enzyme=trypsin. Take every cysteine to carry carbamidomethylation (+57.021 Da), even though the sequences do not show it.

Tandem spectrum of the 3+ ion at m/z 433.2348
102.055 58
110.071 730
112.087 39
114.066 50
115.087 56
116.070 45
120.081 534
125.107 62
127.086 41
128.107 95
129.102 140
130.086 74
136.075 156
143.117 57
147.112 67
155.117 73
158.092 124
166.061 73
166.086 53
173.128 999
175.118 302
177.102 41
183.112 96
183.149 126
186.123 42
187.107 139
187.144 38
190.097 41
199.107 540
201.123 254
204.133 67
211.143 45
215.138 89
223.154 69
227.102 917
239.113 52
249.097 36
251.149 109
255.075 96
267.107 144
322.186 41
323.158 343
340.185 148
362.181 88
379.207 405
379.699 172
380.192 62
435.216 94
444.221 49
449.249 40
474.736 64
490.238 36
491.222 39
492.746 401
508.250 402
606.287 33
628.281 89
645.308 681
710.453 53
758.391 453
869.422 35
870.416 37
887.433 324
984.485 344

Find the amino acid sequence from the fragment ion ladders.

The precursor, m/z 433.2348 with charge state 3+, has neutral mass 1296.683 Da.

Start at 19.018 (water plus a proton) and follow the y series from the C-terminus:
y1 175.118: +156.100 = R
y2 322.186: +147.068 = F
y3 379.207: +57.021 = G
y4 508.250: +129.043 = E
y5 645.308: +137.058 = H
y6 758.391: +113.083 = L/I
y7 887.433: +129.042 = E
y8 984.485: +97.052 = P
Delta mass, final y ion to intact peptide (MH+): 313.20 = a stretch that the mass alone does not identify

Result: [313.20 Da]PELHEGFR, incomplete where a mass is shown. Any L could be I.

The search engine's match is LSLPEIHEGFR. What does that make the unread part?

LSL weighs 313.200, for the gap of 313.20.
Whole peptide: calculated 1296.683 Da, measured 1296.683.

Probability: 99%
Interpreted peaks: 102.055: imm E, 110.071: imm H, 112.087: imm R-NH3, 120.081: imm F, 158.092: y1-NH3+, 173.128: a2+, 175.118: y1+, 183.112: b2-H2O+, 183.149: int(LP-CO), 199.107: int(PE-CO), 201.123: b2+, 211.143: int(LP), 223.154: int(IH-CO), 227.102: int(PE), 239.113: int(HE-CO), 249.097: int(HE-H2O), 251.149: int(IH), 267.107: int(HE), 322.186: y2+, 323.158: y5++, 340.185: int(LPE), 362.181: y3-NH3+, 379.207: y3+, 379.699: y6++, 380.192: int(EIH), 435.216: y7-H2O++, 444.221: y7++, 490.238: y4-H2O+, 491.222: y4-NH3+, 492.746: y8++, 508.250: y4+, 606.287: int(PEIHE), 628.281: y5-NH3+, 645.308: y5+, 758.391: y6+, 869.422: y7-H2O+, 887.433: y7+, 984.485: y8+